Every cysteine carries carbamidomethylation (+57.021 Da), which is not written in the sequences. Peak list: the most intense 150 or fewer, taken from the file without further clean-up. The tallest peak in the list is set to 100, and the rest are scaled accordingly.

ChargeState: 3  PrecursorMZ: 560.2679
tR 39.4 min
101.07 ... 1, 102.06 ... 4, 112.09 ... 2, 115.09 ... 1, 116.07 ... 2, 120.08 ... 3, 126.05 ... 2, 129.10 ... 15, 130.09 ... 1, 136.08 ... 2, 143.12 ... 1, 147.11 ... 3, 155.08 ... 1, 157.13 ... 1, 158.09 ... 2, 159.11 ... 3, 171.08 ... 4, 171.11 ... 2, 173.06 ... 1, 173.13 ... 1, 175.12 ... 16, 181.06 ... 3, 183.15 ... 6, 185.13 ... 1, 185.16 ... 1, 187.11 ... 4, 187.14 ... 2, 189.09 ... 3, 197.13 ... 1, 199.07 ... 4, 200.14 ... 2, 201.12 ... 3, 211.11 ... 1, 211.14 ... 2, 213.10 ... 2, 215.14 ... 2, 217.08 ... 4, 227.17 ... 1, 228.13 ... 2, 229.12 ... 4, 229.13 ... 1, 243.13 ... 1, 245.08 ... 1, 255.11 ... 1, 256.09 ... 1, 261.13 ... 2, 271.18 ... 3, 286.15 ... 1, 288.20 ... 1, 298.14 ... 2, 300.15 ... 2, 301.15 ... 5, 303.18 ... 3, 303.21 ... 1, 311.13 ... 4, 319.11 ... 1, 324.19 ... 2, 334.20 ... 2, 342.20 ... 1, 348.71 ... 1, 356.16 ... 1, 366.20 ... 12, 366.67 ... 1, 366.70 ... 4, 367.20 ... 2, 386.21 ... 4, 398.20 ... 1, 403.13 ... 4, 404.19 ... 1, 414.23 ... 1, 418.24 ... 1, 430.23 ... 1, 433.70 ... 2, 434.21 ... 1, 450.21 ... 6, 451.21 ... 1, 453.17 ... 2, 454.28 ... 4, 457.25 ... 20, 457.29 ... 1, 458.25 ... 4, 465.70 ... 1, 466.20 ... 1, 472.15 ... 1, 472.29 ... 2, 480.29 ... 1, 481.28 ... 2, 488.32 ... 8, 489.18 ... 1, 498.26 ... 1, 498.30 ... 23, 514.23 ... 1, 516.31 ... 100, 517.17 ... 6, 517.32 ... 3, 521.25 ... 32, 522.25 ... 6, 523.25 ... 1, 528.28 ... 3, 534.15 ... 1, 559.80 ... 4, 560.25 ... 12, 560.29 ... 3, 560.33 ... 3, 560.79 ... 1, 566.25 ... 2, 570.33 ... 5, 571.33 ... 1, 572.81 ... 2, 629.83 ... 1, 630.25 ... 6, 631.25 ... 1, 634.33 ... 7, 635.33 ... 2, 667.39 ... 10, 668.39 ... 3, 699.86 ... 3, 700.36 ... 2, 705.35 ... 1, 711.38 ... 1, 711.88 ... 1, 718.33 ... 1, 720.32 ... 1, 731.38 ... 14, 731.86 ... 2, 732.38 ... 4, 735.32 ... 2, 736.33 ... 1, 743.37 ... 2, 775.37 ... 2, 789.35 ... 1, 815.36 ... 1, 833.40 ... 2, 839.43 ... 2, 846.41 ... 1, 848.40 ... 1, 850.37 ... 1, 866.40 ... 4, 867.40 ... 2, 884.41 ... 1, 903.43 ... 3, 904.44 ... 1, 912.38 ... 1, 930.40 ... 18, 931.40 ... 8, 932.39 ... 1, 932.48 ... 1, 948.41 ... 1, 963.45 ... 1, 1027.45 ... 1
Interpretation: ESGM(ox)NLKGDPLAM(ox)QR
How sure: very high, 99%
Calculated monoisotopic mass: 1677.7814 Da
Error: +0.3 ppm
Intensity explained: 46%
Backbone bonds with an ion: 12 of 14
Observed mass: 1677.782 Da
Residues the ladder does not order: G3-M4, L6-K7
Peak annotations: 175.12: y1, 303.18: y2, 450.21: y3, 521.25: y4, 261.13: y4^2, 634.33: y5, 731.38: y6, 366.20: y6^2, 846.41: y7, 903.43: y8, 572.81: y10^2, 629.83: y11^2, 731.86: y13^2, 775.37: y14^2, 217.08: b2, 948.41: b9, 158.09: y1-17, 286.15: y2-17, 386.21: y3-64, 457.25: y4-64, 229.13: y4-64^2, 570.33: y5-64, 667.39: y6-64, 334.20: y6-64^2, 839.43: y8-64, 699.86: y13-64^2, 743.37: y14-64^2, 199.07: b2-18, 256.09: b3-18, 403.13: b4-18, 517.17: b5-18, 630.25: b6-18, 815.36: b8-18, 884.41: b9-64, 930.40: b9-18, 465.70: b9-18^2, 1027.45: b10-18, 514.23: b10-18^2, 102.06: a1, 189.09: a2, 301.15: int(KGD), 319.11: int(GM(ox)N), 398.20: int(KGDP), 414.23: int(LKGD), 101.07: imm(Q), 112.09: imm(R-17), 366.70: y6^2 13C, 367.20: y6^2 13C2, 451.21: y3 13C, 458.25: y4-64 13C, 466.20: b9-18^2 13C, 522.25: y4 13C, 523.25: y4 13C2, 571.33: y5-64 13C, 631.25: b6-18 13C, 635.33: y5 13C, 668.39: y6-64 13C, 700.36: y13-64^2 13C, 732.38: y6 13C, 904.44: y8 13C, 931.40: b9-18 13C

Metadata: The protease here was trypsin. Which instrument? Q Exactive HF.